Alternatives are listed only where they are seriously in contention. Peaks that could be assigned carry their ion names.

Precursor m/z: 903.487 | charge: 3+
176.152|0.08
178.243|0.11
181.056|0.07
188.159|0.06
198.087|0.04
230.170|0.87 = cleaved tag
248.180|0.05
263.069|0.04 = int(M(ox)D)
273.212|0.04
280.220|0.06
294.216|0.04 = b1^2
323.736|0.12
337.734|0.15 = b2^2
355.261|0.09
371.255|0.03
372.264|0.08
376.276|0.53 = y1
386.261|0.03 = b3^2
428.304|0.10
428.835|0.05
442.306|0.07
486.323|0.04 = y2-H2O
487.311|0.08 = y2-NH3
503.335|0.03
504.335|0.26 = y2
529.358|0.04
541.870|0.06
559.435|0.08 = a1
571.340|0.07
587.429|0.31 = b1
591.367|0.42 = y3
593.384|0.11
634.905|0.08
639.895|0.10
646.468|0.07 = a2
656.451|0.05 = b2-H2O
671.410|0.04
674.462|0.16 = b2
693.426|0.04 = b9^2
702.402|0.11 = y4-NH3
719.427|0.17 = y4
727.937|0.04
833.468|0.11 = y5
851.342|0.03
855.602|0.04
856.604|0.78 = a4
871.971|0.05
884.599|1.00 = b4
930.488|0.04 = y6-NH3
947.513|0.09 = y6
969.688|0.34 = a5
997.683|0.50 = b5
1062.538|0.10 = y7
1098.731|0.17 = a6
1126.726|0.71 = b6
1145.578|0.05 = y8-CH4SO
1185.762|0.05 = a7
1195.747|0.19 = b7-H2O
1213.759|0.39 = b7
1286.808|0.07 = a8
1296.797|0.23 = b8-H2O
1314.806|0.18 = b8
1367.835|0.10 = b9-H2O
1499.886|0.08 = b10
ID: (tmt)-K(tmt)SPLIESTANM(ox)DNNQSQK(tmt)
Conf.: almost certain, 99%
PTMs: a TMT 6/10/11-plex tag on the N-terminus, a TMT 6/10/11-plex tag on K1, oxidation on M11 and a TMT 6/10/11-plex tag on K18 | Molecular formula: C105[13C]12H197N28[15N]3O39S | Calculated monoisotopic mass: 2707.4419 Da | Backbone bonds with an ion: 17 of 17 | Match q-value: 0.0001 | From protein: Protein phosphatase 1 regulatory subunit 12A (PPP1R12A, O14974)

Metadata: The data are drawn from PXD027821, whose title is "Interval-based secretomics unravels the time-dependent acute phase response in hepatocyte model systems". The sample is from Homo sapiens. Secretomes dried, processed by SP3, digested with trypsin/LysC, TMT-labelled, pooled, high-pH reversed-phase fractionated into 8 fractions; nanoLC C18 50 cm, DDA on Q Exactive Plus or Orbitrap Fusion Lumos. Sample details: material: secretome (cell culture supernatant). Peptides were generated by digestion with trypsin.